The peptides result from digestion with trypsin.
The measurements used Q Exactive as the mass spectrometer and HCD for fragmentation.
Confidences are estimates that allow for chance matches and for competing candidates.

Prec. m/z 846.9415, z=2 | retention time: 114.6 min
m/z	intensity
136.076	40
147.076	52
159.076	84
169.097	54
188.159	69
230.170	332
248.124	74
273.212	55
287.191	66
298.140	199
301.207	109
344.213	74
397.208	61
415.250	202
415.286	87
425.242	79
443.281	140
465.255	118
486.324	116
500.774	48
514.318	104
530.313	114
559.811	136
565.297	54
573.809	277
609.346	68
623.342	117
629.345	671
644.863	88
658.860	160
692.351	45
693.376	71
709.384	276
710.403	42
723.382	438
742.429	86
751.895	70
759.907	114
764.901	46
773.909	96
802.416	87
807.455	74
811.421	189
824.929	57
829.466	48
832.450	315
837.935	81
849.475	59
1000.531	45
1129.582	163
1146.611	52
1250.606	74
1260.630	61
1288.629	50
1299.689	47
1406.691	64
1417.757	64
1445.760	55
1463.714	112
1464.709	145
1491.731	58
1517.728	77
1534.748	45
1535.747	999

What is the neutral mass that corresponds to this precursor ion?
1691.868 Da; that is (m/z − 1.00728) times 2.

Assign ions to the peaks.
136.076 -> imm(Y) | 147.076 -> y2 | 230.170 -> whole tag | 248.124 -> y3 | 287.191 -> b1 | 298.140 -> PAE internal | 344.213 -> b2 | 397.208 -> PAEV internal | 415.286 -> a3 | 443.281 -> b3 | 465.255 -> b7-NH3(2+) | 500.774 -> b8-NH3(2+) | 530.313 -> b4 | 565.297 -> b9-NH3(2+) | 573.809 -> b9(2+) | 623.342 -> b10(2+) | 658.860 -> b11(2+) | 693.376 -> b5 | 723.382 -> b12(2+) | 764.901 -> b13-H2O(2+) | 773.909 -> b13(2+) | 802.416 -> b14(2+) | 832.450 -> b6-NH3 | 837.935 -> prec-H2O(2+) | 849.475 -> b6 | 1129.582 -> b9-NH3 | 1146.611 -> b9 | 1250.606 -> y12 | 1299.689 -> b11-NH3 | 1406.691 -> y14 | 1417.757 -> a12 | 1445.760 -> b12

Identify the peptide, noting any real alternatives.
(tmt)-GGVSYRPAEVAETGA [confident, 99%]

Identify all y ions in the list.
y2, y3, y12 and y14.

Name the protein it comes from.
Carbonic anhydrase 9 (CA9, Q16790), residues 445 to 459.